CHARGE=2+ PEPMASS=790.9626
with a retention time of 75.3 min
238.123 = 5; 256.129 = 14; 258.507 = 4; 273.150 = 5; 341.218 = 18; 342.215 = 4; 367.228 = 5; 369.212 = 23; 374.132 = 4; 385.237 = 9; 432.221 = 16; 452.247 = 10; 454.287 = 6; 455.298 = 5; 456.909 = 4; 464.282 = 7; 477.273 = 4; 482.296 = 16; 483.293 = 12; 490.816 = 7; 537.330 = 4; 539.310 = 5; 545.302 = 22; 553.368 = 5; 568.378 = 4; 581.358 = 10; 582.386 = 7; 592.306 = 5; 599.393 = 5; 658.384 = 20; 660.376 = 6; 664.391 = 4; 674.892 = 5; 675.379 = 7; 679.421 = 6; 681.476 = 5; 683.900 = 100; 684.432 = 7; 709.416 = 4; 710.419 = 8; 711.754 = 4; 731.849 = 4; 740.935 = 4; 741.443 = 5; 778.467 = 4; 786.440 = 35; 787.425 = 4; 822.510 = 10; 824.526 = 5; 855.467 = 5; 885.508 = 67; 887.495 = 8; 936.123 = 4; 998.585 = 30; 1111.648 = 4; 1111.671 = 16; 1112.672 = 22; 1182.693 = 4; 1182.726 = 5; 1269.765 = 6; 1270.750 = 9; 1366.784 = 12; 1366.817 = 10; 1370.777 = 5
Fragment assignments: [(432.22, "y3 +QER"), (545.30, "y4 +I"), (658.38, "y5 +L"), (786.44, "y6 +Q"), (885.51, "y7 +V"), (998.59, "y8 +L"), (1111.67, "y9 +L"), (1182.73, "y10 +A"), (1269.77, "y11 +S"), (1366.82, "y12 +P"), (683.90, "y12^2+"), (674.89, "y12-18^2+"), (675.38, "y12-17^2+"), (452.25, "b5-18"), (256.13, "int. PSA"), (341.22, "int. LVQ"), (369.21, "int. IPSA"), (482.30, "int. PSALL"), (483.29, "int. QLIQ"), (581.36, "int. PSALLV")]
Shortlist:
#1 TIPSALLVQLIQER, probability 99%
Mods: none
Molecular formula: C71H125N19O21
Calculated monoisotopic mass: 1579.9297 Da
Error: -12.1 ppm
Cleavages seen: 10 of 13
Residues whose order the peaks leave open: T1-I2, Q12-R14

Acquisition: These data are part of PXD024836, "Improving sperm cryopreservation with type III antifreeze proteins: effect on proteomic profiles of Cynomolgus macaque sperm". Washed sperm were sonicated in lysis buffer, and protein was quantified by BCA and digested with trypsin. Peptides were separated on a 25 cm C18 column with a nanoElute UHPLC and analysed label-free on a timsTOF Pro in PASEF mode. Sample details: organism: Macaca fascicularis; material: sperm. Digestion was done with trypsin. Measured on timsTOF Pro.